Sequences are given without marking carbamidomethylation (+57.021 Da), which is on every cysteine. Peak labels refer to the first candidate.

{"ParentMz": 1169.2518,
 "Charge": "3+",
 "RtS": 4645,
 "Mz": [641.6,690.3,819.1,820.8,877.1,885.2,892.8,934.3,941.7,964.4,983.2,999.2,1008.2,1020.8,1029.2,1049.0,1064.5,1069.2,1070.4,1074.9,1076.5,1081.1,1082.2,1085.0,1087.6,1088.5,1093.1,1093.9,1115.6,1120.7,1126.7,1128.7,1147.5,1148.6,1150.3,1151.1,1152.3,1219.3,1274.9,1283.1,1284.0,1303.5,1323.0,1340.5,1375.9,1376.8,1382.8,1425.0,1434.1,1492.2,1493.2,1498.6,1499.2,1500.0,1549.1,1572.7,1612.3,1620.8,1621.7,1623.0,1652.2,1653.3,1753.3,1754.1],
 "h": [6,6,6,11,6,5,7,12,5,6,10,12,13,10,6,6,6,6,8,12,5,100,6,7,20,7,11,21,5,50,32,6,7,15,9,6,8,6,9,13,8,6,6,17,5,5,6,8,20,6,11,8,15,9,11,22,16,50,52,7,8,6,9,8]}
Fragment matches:
y29³⁺: 1081.1
b31³⁺: 1120.7
y29²⁺: 1620.8
y30³⁺: 1126.7
y28²⁺: 1572.7
y21²⁺: 1093.9
b30³⁺: 1087.6
y25²⁺: 1340.5
y29-NH3²⁺ or y29-H2O²⁺: 1612.3
y27²⁺: 1499.2
y24²⁺: 1283.1
y18²⁺: 934.3
b14²⁺: 820.8
y22²⁺: 1150.3
b9: 1070.4
b11-NH3: 1303.5
b15²⁺: 877.1
Proposed sequence: AGHPFMWNEHLGYVLTCPSN[Deamidated]LGTGLRGGVHVK (30%); or AGHPFMWN[Deamidated]EHLGYVLTCPSNLGTGLRGGVHVK (10%); or none of these (60%)

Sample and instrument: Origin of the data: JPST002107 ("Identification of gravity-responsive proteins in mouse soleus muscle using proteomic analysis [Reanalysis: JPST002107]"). Taxonomy: Mus musculus. Proteolysis: trypsin. The instrument was LTQ Orbitrap Elite, and the fragmentation method was CID. Low-resolution MS/MS; allow 0.5 m/z on fragment masses.